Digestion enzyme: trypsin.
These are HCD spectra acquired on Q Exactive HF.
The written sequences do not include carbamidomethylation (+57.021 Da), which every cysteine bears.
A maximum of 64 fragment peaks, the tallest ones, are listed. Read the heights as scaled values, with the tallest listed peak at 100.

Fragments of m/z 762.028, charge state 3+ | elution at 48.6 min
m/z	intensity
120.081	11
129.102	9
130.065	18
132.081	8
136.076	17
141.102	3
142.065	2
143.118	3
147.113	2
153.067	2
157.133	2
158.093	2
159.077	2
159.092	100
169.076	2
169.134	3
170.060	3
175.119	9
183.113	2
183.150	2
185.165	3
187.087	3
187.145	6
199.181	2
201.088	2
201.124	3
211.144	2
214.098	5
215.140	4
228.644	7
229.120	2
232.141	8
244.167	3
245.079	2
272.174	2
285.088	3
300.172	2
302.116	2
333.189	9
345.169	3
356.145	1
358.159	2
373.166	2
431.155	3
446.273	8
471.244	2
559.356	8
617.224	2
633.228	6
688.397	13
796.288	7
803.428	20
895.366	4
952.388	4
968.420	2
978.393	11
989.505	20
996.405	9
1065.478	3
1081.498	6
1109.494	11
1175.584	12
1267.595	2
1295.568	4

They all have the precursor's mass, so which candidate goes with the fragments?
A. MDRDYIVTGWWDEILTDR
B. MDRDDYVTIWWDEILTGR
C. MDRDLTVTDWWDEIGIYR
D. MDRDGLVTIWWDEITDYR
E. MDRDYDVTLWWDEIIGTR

B
b and y ions with a match: 1 for A, 15 for B, 1 for C, 1 for D and 13 for E.

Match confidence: 0.99
Marked peaks: {"159.09": "Imm-W", "989.51": "y8", "803.43": "y7", "136.08": "Imm-Y", "688.40": "y6", "1175.58": "y9", "1109.49": "b9", "978.39": "b8-18", "333.19": "y3", "996.41": "b8", "175.12": "y1", "559.36": "y5", "446.27": "y4", "232.14": "y2", "796.29": "b6", "187.15": "internal TI-28", "1081.50": "a9", "633.23": "b5", "1295.57": "b10", "895.37": "b7", "215.14": "internal TI", "345.17": "internal WW-28", "201.12": "internal VT", "431.16": "internal WDE", "159.08": "internal TG", "302.12": "internal WD", "373.17": "internal WW", "183.11": "internal VT-18", "245.08": "internal DE", "358.16": "internal DEI", "968.42": "a8", "158.09": "y1-17", "300.17": "internal IW", "471.24": "internal DEIL", "272.17": "internal IW-28"}